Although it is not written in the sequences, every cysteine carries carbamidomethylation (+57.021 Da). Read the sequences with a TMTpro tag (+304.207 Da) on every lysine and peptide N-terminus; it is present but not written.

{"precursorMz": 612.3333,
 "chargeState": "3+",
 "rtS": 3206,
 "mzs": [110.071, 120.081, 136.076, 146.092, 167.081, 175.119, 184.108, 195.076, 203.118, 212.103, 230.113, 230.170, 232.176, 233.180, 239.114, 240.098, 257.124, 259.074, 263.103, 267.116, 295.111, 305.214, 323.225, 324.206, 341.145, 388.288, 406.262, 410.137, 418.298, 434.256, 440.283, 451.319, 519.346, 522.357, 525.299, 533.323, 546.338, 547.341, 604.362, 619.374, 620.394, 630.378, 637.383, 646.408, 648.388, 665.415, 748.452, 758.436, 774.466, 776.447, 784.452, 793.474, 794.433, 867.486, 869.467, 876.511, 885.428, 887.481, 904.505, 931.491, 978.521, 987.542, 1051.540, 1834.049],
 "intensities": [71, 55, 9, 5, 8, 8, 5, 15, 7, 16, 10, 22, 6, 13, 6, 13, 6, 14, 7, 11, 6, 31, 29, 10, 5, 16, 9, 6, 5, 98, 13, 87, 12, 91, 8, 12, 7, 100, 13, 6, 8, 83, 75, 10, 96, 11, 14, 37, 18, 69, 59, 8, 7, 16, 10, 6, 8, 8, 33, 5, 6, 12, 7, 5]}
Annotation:
y1: 451.32
y2: 522.36
y3: 637.38
y4: 784.45
y5: 931.49
b1: 434.26
b2: 547.34
b3: 648.39
b4: 776.45
b5: 904.51
b6: 1051.54
y3-H2O: 619.37
y5-CH4SO: 867.49
b3-H2O: 630.38
b4-H2O: 758.44
b5-NH3: 887.48
b6-CH4SO: 987.54
a1: 406.26
a2: 519.35
a3: 620.39
a4: 748.45
a5: 876.51
int. TQ-H2O: 212.10
int. TQ: 230.11
int. QQ: 257.12
int. FD: 263.10
int. M(ox)F-CO: 267.12
int. M(ox)F: 295.11
int. M(ox)FD: 410.14
imm(F): 120.08
cleaved tag: 305.21
Potential peptides:
1. ELTQQM(ox)FDAK	99%
Mods: oxidation on M6; Chemical formula: C68[13C]14H133N15[15N]4O25S; Cleavages seen: 9 of 9; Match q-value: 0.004; Measured neutral mass: 1833.978 Da; Cleavage: one end was not made by the enzyme

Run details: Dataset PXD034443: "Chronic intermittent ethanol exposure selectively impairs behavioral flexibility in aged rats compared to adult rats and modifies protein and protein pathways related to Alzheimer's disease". In terms of species, the sample is from Rattus norvegicus. Experimental condition: material: hippocampus; time: young adult (8 weeks old at start); tmt mix: ethanol gavage and water gavage rats; fraction: 22. The digesting enzyme was trypsin. Instrument for these spectra: Q Exactive HF.